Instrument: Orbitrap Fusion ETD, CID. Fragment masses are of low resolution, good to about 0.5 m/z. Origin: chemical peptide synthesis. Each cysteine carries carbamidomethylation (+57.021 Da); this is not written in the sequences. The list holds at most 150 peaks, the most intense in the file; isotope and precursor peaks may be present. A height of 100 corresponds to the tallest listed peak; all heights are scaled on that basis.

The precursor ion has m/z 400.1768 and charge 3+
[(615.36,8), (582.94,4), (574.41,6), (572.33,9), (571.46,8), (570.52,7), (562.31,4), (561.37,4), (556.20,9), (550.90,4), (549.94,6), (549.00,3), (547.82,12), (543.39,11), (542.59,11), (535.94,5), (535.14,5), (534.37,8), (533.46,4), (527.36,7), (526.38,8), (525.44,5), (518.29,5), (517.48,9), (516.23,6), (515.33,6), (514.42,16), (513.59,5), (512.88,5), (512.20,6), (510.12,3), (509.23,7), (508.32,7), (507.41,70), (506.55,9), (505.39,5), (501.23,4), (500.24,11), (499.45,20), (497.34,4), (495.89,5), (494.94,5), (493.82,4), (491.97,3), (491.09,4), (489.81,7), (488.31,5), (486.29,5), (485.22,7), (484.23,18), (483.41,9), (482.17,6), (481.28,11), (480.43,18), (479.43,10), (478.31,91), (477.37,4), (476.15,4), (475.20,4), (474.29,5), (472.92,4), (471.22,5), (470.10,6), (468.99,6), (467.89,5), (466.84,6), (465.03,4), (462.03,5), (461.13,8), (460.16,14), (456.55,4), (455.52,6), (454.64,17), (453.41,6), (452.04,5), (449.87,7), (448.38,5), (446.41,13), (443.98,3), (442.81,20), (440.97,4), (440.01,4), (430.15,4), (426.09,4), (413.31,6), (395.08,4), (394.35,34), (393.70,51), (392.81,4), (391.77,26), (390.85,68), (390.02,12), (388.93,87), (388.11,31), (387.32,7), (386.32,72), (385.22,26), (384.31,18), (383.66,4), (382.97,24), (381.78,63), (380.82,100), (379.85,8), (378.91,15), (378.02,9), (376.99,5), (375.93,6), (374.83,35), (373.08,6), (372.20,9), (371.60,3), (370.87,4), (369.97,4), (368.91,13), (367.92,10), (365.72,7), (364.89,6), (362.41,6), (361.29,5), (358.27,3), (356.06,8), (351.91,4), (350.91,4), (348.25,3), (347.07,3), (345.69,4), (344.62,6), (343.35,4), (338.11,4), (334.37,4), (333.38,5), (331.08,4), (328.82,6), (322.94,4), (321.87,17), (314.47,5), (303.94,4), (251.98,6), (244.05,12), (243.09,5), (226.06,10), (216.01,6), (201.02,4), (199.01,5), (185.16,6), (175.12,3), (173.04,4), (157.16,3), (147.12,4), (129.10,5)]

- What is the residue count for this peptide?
  10 residues in total.

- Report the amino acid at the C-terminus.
  Lysine, i.e. K.

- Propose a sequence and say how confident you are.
  1. NEADLCDPHK [99%]

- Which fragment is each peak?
  y1: 147.12
b2-H2O: 226.06
b2: 244.05
y6(2+): 385.22
prec-H2O(3+): 394.35
y7(2+): 442.81
y8(2+): 478.31

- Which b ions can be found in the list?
  b2.

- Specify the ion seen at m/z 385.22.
  The ion at m/z 385.22 is y6(2+), corresponding to the last 6 residues (LCDPHK), charge 2+.

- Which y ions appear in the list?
  y1, y6, y7 and y8.